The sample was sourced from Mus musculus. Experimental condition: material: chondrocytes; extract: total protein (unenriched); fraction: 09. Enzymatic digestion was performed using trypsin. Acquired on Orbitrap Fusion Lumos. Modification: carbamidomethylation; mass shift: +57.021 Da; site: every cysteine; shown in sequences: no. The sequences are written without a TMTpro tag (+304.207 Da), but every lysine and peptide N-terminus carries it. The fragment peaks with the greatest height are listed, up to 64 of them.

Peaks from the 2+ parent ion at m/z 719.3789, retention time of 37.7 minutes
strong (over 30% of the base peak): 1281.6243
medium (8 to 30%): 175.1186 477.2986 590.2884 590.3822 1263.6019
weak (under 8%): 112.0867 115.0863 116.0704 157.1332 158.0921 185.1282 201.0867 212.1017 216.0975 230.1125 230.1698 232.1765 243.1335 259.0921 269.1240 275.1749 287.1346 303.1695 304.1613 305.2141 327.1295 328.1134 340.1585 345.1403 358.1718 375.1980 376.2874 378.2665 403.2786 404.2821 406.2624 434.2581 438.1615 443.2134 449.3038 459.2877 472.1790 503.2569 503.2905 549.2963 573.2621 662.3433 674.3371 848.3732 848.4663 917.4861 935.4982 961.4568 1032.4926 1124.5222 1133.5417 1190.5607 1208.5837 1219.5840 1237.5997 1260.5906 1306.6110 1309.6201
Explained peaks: y(1) = 175.1186; y(2) = 304.1613; y(3) = 375.1980; y(4) = 503.2569; y(5) = 590.2884; y(7) = 848.3732; y(8) = 961.4568; y(9) = 1032.4926; b(1) = 406.2624; b(2) = 477.2986; b(3) = 590.3822; b(5) = 848.4663; b(6) = 935.4982; y(1)-NH3 = 158.0921; y(2)-NH3 = 287.1346; y(3)-NH3 = 358.1718; y(5)-NH3 = 573.2621; b(2)-H2O = 459.2877; b(6)-H2O = 917.4861; a(1) = 378.2665; a(2) = 449.3038; int. ESQ-H2O = 327.1295; int. ESQ = 345.1403; int. AIEE = 443.2134; imm. R-NH3 = 112.0867; intact tag = 305.2141
Peptide: TAIEESQAER [firm]
Chemical formula: C53[13C]7H101N15[15N]2O23; Monoisotopic mass: 1436.7432 Da; Mass error: +0.0 ppm; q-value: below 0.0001; Protein's organism: Mus musculus; Neutral mass: 1436.743 Da; Residues whose order the peaks leave open: none